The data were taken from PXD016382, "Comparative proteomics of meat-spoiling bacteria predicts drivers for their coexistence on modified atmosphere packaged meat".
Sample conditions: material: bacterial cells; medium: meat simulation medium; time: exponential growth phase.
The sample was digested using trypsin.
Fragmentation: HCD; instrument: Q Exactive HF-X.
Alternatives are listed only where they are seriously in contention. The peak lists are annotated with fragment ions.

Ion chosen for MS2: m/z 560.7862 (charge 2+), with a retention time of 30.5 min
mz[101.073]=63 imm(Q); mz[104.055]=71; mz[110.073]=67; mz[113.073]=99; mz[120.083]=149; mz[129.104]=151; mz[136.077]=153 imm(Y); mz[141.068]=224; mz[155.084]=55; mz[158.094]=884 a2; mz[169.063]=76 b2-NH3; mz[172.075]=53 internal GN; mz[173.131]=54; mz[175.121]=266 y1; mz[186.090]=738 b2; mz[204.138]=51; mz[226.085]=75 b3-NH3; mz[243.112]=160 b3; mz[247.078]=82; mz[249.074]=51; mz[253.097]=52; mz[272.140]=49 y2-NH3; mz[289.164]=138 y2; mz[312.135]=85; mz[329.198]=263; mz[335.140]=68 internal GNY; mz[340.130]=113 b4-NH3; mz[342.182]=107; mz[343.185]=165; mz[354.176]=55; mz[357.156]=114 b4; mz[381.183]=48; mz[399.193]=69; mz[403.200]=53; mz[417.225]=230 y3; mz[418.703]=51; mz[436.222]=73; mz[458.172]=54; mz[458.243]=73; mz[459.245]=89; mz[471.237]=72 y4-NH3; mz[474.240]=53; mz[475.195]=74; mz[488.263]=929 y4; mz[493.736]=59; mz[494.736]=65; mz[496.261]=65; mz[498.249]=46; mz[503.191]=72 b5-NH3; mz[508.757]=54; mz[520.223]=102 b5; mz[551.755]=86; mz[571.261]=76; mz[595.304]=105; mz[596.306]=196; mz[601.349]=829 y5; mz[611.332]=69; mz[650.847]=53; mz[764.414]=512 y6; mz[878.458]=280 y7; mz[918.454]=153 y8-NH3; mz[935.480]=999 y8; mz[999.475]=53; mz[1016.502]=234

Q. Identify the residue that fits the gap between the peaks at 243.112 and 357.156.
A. Subtraction gives 114.044, which matches the residue mass of asparagine (N) (114.043).

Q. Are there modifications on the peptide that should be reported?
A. The answer is no.

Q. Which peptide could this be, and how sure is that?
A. NAGNYLAQNR
Conf.: confident, 99%

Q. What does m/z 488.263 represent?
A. Assignment for m/z 488.263: y4, i.e. the last 4 residues (AQNR), charge 1+.

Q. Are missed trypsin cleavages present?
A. No missed cleavages.

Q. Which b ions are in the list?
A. b2, b3, b4 and b5.